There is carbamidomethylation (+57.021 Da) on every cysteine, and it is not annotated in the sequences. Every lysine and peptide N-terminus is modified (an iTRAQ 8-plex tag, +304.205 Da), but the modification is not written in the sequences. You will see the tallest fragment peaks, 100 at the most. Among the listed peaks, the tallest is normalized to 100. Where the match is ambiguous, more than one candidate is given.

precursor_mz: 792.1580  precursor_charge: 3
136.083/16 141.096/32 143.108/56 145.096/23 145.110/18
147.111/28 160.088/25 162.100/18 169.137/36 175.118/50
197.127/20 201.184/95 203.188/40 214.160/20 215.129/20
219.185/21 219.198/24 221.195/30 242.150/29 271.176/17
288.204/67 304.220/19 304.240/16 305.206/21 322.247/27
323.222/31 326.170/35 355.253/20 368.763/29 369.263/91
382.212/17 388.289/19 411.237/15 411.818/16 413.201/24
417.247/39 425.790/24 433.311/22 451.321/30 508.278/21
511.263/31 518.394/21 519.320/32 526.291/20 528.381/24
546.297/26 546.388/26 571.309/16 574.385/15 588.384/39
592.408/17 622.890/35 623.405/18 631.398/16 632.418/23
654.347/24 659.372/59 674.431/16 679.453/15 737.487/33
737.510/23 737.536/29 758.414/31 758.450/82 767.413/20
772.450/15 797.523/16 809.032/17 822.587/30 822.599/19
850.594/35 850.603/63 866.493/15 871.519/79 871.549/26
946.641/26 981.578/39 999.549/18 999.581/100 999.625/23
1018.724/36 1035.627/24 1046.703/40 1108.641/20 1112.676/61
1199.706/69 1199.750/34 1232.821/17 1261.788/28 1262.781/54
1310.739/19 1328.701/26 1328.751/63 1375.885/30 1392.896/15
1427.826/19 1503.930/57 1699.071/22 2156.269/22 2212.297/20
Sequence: KLPVESIQIVLEELR - very strong
Mods: only the fixed ones
Molecular formula: C94[13C]14H188N26[15N]2O30
Mass error: +2.7 ppm
Matched intensity: 47%
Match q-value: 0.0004
Protein match: Vacuolar protein-sorting-associated protein 25 (Vps25, Q9CQ80)
Species: Mus musculus
Neutral mass: 2373.452 Da
Order taken from the database: none
Peaks accounted for:
* 175.118 = y1
* 288.204 = y2
* 417.247 = y3
* 546.297 = y4
* 659.372 = y5
* 758.450 = y6
* 871.519 = y7
* 999.581 = y8
* 1112.676 = y9
* 1199.706 = y10
* 1328.751 = y11
* 1427.826 = y12
* 737.510 = b1
* 369.263 = b1(2+)
* 850.594 = b2
* 1046.703 = b4
* 588.384 = b5(2+)
* 1262.781 = b6
* 1375.885 = b7
* 1503.930 = b8
* 271.176 = y2-NH3
* 981.578 = y8-H2O
* 1310.739 = y11-H2O
* 622.890 = b6-H2O(2+)
* 1699.071 = b10-NH3
* 1035.627 = b13-NH3(2+)
* 822.599 = a2
* 1018.724 = a4
* 197.127 = PV internal
* 242.150 = IQ internal
* 326.170 = PVE internal
* 413.201 = PVES internal
* 526.291 = PVESI internal
* 654.347 = PVESIQ internal

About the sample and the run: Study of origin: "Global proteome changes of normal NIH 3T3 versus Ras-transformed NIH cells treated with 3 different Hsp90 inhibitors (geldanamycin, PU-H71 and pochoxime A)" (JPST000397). Taxonomy: Mus musculus. The sample: material: cultured fibroblast cells; time: 24 h treatment; medium: DMEM with 10% fetal bovine serum; mixed in run: normal NIH-3T3 and Ras-transformed NIH-3T3 cells treated with vehicle (DMSO), geldanamycin, PU-H71 or pochoxime A. Protease for the digest: trypsin. Instrument | TripleTOF 5600.